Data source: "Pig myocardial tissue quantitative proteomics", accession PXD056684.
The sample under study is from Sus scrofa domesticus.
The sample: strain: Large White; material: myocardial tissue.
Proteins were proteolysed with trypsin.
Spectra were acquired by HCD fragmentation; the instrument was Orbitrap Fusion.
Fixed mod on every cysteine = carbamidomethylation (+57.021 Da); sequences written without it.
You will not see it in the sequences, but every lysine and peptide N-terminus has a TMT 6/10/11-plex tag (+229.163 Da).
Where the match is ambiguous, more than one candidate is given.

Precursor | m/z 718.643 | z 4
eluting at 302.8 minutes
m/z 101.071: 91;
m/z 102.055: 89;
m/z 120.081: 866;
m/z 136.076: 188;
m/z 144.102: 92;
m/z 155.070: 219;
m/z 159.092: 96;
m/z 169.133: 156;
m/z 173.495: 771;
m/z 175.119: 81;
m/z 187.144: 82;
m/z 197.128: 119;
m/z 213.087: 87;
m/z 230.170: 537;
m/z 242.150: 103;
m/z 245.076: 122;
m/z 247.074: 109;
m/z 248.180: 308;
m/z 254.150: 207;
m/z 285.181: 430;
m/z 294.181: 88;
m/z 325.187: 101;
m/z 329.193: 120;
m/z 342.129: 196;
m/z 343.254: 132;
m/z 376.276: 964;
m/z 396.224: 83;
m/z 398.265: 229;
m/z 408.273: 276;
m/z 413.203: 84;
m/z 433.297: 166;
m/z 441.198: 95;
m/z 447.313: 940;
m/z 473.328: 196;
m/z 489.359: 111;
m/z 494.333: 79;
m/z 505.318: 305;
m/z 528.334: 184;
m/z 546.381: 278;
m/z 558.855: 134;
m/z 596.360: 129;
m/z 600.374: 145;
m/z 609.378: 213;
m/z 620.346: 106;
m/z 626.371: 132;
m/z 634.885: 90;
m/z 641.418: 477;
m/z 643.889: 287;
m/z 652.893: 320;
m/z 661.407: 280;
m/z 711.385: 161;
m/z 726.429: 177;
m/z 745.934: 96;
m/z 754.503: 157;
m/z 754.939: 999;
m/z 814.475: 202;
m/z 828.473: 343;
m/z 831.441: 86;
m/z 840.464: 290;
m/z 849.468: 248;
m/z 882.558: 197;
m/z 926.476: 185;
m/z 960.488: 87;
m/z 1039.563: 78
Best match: QLGIIQLLDPEDVFTENPDEK, probability 90%
Modifications: only the fixed ones | Chemical formula: C123[13C]8H209N27[15N]2O42 | Calculated monoisotopic mass: 2870.5319 Da | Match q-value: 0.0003
Interpreted peaks: 101.071 -> immonium Q; 102.055 -> immonium E; 120.081 -> immonium F; 230.170 -> cleaved tag; 342.129 -> DPE internal; 376.276 -> y1+; 441.198 -> PEDV internal; 505.318 -> y2+; 528.334 -> b3+; 620.346 -> y3+; 641.418 -> b4+; 754.503 -> b5+; 831.441 -> y5+; 882.558 -> b6+; 960.488 -> y6+